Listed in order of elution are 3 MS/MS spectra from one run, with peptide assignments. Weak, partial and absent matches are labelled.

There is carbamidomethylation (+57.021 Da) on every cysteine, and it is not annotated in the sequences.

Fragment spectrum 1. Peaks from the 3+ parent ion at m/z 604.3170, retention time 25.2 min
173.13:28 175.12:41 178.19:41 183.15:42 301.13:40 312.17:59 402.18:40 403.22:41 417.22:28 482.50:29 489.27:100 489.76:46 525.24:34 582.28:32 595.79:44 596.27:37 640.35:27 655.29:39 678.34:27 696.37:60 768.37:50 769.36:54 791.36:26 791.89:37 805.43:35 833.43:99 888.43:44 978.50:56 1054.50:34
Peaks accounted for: 833.43 -> b8 | 696.37 -> b7 | 312.17 -> y2 | 978.50 -> y8 | 768.37 -> y6 | 489.76 -> y8++ | 175.12 -> y1 | 655.29 -> y5 | 417.22 -> b8++
Plausible peptides:
#1 SRPLANGHPILNNN(+0.98)HR: likely

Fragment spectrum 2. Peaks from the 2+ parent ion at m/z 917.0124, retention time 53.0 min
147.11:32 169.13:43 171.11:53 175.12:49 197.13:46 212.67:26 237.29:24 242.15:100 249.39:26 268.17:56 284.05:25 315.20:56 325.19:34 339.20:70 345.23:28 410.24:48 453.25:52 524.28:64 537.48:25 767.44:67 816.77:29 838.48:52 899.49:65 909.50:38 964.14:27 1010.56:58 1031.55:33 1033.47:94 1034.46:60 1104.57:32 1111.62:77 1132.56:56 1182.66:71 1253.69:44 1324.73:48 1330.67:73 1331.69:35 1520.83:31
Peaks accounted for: 242.15 -> b3 | 1111.62 -> y13 | 1182.66 -> y14 | 339.20 -> int(AAPV) | 767.44 -> y9 | 1010.56 -> y12 | 315.20 -> y3 | 268.17 -> int(APV) | 171.11 -> b2 | 838.48 -> y10 | 453.25 -> int(PAAAAA) | 410.24 -> b5 | 1324.73 -> y16 | 197.13 -> int(PV) | 1253.69 -> y15 | 169.13 -> int(PV-CO) | 909.50 -> y11 | 147.11 -> y1 | 1520.83 -> y18
Plausible peptides:
#1 VAAAPVAAATTAAPAAAAAPAK: confident
Elemental formula: C81H137N23O25
Calculated mass: 1832.0156 Da
From protein: Large ribosomal subunit protein uL10 (RPLP0, P05388)
Residues: 276-297

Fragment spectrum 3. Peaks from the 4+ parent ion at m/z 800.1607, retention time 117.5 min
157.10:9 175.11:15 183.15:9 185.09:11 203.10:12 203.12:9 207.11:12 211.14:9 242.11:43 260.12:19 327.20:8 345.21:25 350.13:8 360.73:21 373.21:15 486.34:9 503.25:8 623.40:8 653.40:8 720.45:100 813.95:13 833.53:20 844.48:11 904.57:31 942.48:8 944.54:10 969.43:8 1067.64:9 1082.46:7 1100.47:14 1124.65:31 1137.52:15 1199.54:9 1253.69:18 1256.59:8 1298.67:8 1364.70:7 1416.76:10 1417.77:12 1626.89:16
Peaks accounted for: 720.45 -> y6 | 242.11 -> b3-H2O | 904.57 -> y8 | 1124.65 -> y10 | 345.21 -> a4 | 360.73 -> y6++ | 833.53 -> y7 | 260.12 -> b3 | 1253.69 -> y11 | 1626.89 -> y14 | 373.21 -> b4 | 175.11 -> a2 | 813.95 -> y14++ | 203.10 -> b2 | 1417.77 -> y12 M+1 | 185.09 -> b2-H2O | 1416.76 -> y12 | 486.34 -> y4 | 183.15 -> int(PI-CO) | 211.14 -> int(PI) | 1067.64 -> y9 | 157.10 -> int(GV) | 942.48 -> y26+++ | 503.25 -> int(PIYE) | 350.13 -> int(YEG) | 623.40 -> y5
Plausible peptides:
#1 TTGIVMDSGDGVTHTVPIYEGYALPHAILR(+14.02): unlikely

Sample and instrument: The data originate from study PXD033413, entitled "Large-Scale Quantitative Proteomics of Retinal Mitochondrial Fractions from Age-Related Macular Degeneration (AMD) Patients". Sample species: Homo sapiens. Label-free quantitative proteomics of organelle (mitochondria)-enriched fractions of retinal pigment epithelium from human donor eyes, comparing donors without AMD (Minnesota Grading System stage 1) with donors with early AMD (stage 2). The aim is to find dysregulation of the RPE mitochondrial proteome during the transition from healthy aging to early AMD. Digestion enzyme: trypsin. Tandem mass spectra were obtained on Orbitrap Fusion Lumos.